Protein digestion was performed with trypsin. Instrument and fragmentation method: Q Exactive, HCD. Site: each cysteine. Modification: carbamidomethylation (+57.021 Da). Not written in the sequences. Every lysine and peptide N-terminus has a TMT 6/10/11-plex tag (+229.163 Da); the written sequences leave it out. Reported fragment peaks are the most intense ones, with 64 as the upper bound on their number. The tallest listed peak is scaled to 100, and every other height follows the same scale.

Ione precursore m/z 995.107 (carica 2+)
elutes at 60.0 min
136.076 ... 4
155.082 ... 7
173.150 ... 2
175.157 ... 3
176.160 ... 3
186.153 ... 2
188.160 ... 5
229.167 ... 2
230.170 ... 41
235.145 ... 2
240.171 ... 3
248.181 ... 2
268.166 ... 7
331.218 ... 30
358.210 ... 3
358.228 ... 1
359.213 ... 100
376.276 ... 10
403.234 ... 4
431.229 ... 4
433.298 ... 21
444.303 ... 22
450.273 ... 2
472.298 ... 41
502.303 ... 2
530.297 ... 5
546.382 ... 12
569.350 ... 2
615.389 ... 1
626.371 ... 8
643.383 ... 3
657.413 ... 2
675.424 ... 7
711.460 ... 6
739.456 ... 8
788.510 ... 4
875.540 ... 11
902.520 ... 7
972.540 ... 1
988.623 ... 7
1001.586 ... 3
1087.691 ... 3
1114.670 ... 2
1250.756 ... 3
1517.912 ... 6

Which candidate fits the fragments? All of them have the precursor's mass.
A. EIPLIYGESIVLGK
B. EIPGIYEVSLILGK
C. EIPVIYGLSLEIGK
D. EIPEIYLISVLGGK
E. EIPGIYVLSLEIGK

(E)
b and y ions matched: 7 for A, 12 for B, 13 for C, 6 for D and 18 for E.

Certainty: 0.99
Peaks accounted for: b1 = 359.213 | intact tag = 230.170 | b2 = 472.298 | a1 = 331.218 | a2 = 444.303 | y2 = 433.298 | y3 = 546.382 | y6 = 875.540 | y1 = 376.276 | b4 = 626.371 | b5 = 739.456 | int PG = 155.082 | y7 = 988.623 | y4 = 675.424 | int IPG = 268.166 | b6 = 902.520 | a5 = 711.460 | y12 = 1517.912 | int PGIYV = 530.297 | int PGIY = 431.229 | imm(Y) = 136.076 | y5 = 788.510 | b7 = 1001.586 | y8 = 1087.691 | y9 = 1250.756 | int PGIYVL = 643.383 | b8 = 1114.670 | b3 = 569.350 | y4-H2O = 657.413